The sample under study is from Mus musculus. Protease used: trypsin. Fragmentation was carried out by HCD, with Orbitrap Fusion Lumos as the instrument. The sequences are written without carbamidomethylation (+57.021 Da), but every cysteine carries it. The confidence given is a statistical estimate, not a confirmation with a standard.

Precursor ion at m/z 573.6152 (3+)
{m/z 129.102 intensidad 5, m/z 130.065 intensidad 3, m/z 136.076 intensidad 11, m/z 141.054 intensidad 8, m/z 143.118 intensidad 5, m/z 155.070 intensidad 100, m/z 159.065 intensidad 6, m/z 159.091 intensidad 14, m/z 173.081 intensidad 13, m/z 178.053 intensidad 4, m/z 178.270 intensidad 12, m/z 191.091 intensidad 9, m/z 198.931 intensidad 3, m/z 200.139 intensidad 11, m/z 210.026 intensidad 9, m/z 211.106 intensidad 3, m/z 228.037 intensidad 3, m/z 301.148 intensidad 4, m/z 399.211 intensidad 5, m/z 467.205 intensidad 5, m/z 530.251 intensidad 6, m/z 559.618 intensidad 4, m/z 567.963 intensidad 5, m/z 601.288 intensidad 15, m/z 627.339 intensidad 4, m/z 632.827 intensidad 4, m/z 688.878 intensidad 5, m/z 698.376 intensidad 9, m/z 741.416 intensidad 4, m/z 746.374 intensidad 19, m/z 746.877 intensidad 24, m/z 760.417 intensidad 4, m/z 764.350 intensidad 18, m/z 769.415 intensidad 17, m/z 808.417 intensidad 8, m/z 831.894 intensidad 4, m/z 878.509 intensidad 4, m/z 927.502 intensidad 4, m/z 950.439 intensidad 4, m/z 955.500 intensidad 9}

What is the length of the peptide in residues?
It has 14 residues.

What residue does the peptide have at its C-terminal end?
R (arginine).

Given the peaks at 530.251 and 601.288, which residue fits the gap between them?
The residue mass of alanine (A) is 71.037, which matches the gap of 71.037.

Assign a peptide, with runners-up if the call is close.
RVQWGAAWYAMHSR
Reliability: 0.99

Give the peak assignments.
{"399.211": "y3", "530.251": "y4", "601.288": "y5", "301.148": "y5++", "764.350": "y6", "950.439": "y7", "627.339": "b5", "698.376": "b6", "769.415": "b7", "955.500": "b8", "467.205": "y7-NH3++", "741.416": "a7", "927.502": "a8", "136.076": "imm Y", "159.091": "imm W"}

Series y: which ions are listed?
y3, y4, y5, y6 and y7.

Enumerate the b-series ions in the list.
b5, b6, b7 and b8.

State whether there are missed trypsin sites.
The count is 1, after R1.